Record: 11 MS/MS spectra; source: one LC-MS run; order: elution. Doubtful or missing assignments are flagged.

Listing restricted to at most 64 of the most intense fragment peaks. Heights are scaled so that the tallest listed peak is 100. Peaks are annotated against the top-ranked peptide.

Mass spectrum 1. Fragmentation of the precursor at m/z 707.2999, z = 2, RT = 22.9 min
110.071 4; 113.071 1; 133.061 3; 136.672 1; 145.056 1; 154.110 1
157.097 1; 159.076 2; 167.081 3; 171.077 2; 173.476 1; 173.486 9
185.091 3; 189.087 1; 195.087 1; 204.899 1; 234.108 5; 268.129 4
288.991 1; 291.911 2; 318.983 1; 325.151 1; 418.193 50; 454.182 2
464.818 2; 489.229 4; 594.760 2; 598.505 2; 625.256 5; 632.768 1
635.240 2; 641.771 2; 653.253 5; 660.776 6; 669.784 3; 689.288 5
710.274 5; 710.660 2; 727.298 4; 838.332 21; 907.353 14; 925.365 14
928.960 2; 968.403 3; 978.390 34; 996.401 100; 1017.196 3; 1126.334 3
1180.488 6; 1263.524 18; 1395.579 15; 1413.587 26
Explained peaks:
110.07	imm H
133.06	y2
157.10	internal PS-CO
159.08	internal SA
167.08	internal PS-H2O
171.08	a2
185.09	internal PS
189.09	internal ST
195.09	internal HG
234.11	y3
418.19	y5
454.18	b9-H2O^2
489.23	y6
625.26	a6
635.24	b6-H2O
653.25	b6
660.78	b14-H2O^2
669.78	b14^2
710.27	b7
838.33	b8
907.35	b9-H2O
925.37	b9
968.40	a10
978.39	b10-H2O
996.40	b10
1180.49	b12
1263.52	b13-H2O
1413.59	prec
Shortlist:
- (-17.03)-QSESTHGQSAPSTGG - confident, 99%
Precursor mass error: +3.4 ppm
Explained intensity: 83%
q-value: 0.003
Neutral mass: 1412.585 Da
Order taken from the database: Q1-H6, P11-S12

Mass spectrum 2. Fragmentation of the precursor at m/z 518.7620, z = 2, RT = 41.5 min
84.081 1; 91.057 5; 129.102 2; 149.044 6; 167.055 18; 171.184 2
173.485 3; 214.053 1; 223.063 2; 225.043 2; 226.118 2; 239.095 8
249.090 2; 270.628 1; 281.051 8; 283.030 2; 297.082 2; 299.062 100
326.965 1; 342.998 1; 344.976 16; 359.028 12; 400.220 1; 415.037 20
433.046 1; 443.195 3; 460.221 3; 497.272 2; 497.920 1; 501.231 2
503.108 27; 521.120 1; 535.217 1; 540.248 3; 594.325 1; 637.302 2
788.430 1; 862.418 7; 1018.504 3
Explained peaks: no ion series assigned
Shortlist: unassigned
Neutral mass: 1035.509 Da

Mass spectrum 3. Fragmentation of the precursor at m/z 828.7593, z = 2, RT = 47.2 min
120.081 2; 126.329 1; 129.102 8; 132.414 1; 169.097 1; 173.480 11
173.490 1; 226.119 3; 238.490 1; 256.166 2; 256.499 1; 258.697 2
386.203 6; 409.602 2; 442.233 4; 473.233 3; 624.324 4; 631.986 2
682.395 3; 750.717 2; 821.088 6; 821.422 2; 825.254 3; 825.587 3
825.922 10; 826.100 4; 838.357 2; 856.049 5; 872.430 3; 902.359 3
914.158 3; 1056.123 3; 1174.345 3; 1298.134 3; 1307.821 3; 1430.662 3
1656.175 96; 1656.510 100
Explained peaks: no ion series assigned
Shortlist: none found
Neutral mass: 1655.504 Da

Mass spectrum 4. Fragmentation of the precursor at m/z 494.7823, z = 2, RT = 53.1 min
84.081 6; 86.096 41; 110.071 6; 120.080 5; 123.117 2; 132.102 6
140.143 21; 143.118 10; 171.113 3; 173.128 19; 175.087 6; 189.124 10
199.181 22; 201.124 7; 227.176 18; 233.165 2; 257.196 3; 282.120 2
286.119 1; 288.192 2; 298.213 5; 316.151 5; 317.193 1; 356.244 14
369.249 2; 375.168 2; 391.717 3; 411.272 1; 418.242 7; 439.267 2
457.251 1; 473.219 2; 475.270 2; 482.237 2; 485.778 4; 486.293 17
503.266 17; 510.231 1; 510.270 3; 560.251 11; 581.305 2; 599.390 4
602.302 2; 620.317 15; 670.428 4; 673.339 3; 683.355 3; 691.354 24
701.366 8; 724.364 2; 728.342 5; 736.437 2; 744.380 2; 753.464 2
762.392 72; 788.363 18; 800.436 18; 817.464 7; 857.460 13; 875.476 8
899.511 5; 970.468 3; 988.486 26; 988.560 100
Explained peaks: no ion series assigned
Shortlist: not identified
Neutral mass: 987.550 Da

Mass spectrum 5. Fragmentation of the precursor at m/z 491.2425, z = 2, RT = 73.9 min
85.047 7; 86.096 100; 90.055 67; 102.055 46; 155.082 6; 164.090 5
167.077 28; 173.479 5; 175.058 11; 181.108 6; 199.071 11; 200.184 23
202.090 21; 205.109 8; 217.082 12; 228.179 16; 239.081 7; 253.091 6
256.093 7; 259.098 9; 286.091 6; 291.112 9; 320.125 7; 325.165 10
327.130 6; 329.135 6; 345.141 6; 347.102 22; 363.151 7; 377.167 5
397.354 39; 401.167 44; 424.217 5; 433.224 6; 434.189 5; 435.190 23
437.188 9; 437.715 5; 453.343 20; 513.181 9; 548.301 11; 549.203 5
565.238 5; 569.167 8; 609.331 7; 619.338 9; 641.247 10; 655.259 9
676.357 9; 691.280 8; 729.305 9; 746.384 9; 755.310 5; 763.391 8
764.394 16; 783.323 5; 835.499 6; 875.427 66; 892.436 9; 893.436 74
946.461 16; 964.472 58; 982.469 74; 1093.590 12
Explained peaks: no ion series assigned
Shortlist: none found
Neutral mass: 980.470 Da

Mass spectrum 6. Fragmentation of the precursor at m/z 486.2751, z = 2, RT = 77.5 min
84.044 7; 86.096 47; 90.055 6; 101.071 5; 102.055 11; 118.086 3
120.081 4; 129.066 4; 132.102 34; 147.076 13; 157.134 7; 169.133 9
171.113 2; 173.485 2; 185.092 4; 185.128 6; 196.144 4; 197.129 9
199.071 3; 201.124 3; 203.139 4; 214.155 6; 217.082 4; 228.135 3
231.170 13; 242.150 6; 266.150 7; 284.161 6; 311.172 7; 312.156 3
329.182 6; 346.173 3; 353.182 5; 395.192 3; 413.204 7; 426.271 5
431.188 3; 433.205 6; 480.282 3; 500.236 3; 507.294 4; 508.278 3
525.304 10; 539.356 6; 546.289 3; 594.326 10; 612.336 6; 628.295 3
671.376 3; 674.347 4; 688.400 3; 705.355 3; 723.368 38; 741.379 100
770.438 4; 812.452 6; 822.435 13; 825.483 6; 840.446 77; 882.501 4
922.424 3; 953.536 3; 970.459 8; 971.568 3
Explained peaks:
84.04	imm E-H2O
86.10	imm L/I
101.07	a1
102.06	imm E
132.10	y1
169.13	internal PV-CO
185.09	internal SP
197.13	internal PV
199.07	internal SE-H2O
201.12	internal IS
214.16	a2
217.08	internal SE
231.17	y2
242.15	b2
266.15	internal SPV-H2O
284.16	internal SPV
311.17	b3-H2O
312.16	b3-NH3
329.18	b3
413.20	internal PVSE
507.29	b5-H2O
508.28	b5-NH3
525.30	b5
594.33	b6-H2O
612.34	b6
723.37	b7-H2O
741.38	b7
812.45	a8
822.44	b8-H2O
840.45	b8
Shortlist:
- QISPVSEVL - probable, 95%
Precursor mass error: +2.2 ppm
Explained intensity: 76%
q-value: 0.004
Neutral mass: 970.536 Da
Order taken from the database: Q1-I2, P4-V5

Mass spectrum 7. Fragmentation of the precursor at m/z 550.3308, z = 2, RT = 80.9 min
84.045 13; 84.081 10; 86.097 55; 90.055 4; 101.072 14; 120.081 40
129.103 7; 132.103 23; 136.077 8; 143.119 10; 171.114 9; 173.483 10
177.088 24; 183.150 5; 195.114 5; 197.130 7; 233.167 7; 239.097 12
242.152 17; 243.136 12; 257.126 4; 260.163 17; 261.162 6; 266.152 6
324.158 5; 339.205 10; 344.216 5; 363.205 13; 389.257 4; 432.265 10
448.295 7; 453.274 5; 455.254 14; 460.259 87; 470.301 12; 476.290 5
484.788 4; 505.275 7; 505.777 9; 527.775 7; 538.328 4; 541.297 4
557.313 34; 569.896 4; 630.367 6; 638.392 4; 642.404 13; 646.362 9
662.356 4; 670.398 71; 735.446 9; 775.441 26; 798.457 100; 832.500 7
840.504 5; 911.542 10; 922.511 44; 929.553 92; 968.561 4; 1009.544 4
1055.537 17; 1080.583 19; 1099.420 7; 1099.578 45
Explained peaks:
84.05	imm Q-NH3
86.10	imm L/I
101.07	imm Q
132.10	y1
143.12	a2
171.11	b2
242.15	y2-H2O
243.14	y2-NH3
260.16	y2
266.15	internal PPA
339.21	internal PLQ
363.21	internal PPPA
453.27	y4-NH3
460.26	internal PPPPA
470.30	y4
557.31	internal PPPPAP
630.37	b7
638.39	y6
735.45	y7
832.50	y8
840.50	b9
929.55	y9
968.56	b10
Shortlist:
- AVPPPPAPLQI - confident, 99%
Precursor mass error: +3.0 ppm
Explained intensity: 43%
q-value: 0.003
Neutral mass: 1098.647 Da
Order taken from the database: A1-V2, P6-A7, P8-L9
Probably mixed in: KLFSEGLFSA/2 at m/z 549.80, with y1 90.06, y2 177.09, y3 324.16, b3 389.26, b4 476.29, b6 662.36, b7 775.44, b8 922.51, b9 1009.54

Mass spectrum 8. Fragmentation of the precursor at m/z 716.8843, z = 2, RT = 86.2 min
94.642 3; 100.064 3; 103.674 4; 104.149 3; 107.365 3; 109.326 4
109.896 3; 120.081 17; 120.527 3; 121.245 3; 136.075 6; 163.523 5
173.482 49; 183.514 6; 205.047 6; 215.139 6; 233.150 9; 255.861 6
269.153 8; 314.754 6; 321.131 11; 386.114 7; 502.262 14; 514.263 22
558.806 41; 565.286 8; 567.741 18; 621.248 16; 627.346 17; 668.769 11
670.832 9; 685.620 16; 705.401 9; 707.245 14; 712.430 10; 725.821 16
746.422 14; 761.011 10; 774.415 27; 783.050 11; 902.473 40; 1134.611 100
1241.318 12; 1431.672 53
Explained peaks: no ion series assigned
Shortlist: unassigned
Neutral mass: 1431.754 Da

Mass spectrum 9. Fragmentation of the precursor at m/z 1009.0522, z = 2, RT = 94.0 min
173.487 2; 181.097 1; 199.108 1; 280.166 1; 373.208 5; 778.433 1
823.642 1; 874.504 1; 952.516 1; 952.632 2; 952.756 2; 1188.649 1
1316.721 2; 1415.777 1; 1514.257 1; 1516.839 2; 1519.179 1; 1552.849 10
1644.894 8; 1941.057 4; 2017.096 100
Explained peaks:
373.21	y4
874.50	b8
1316.72	b12
1415.78	b13
1516.84	b14
1644.89	b15
2017.10	prec
Shortlist:
- KLLDFGSLSNLQVTQPTVG - probable, 90%
Precursor mass error: +0.3 ppm
Explained intensity: 80%
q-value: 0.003
Neutral mass: 2016.090 Da
Order taken from the database: K1-L8, S9-Q12, P16-G19

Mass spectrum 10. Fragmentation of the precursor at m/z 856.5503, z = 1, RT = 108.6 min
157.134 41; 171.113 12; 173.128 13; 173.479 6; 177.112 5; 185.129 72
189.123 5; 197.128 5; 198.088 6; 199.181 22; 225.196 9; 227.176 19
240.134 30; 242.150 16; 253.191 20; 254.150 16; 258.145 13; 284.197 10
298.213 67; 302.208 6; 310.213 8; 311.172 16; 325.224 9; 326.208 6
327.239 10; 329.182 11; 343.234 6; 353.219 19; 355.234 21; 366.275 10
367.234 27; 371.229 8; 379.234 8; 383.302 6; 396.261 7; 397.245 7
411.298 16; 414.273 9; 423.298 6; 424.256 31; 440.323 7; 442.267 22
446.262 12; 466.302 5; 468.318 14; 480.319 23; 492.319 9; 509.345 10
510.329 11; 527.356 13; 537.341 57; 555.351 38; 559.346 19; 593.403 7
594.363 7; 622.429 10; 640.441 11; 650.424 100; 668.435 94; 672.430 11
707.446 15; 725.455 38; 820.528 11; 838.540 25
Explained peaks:
157.13	a2
171.11	y2-H2O
185.13	b2
189.12	y2
199.18	internal LL-CO
227.18	internal LL
240.13	internal LGS-H2O
258.15	internal LGS
284.20	y3-H2O
298.21	b3
302.21	y3
371.23	y4-H2O
383.30	a4
411.30	b4
440.32	a5
446.26	y5
468.32	b5
527.36	a6
537.34	b6-H2O
555.35	b6
559.35	y6
640.44	a7
650.42	b7-H2O
668.44	b7
672.43	y7
707.45	b8-H2O
725.46	b8
838.54	prec-H2O
Shortlist:
- ALLLGSIGL - probable, 95%
Precursor mass error: +0.1 ppm
Explained intensity: 65%
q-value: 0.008
Neutral mass: 855.543 Da
Order taken from the database: A1-L2

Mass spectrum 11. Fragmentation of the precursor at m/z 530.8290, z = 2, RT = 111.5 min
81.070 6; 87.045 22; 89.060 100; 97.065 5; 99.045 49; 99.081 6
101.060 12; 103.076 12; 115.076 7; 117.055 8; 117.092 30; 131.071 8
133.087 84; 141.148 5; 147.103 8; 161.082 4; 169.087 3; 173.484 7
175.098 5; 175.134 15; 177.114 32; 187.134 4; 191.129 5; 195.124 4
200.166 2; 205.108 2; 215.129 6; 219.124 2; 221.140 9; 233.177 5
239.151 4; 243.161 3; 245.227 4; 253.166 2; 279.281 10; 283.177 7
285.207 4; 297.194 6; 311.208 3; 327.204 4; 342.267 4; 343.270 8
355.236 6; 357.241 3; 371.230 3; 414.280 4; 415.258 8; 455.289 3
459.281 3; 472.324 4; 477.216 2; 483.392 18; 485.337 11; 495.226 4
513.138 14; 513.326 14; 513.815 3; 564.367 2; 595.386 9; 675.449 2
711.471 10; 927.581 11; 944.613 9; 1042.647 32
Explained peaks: no ion series assigned
Shortlist: not identified
Neutral mass: 1059.643 Da

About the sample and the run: The sample is from Homo sapiens. Enzyme: none (no digestion step). Tandem mass spectra were obtained on Orbitrap Fusion.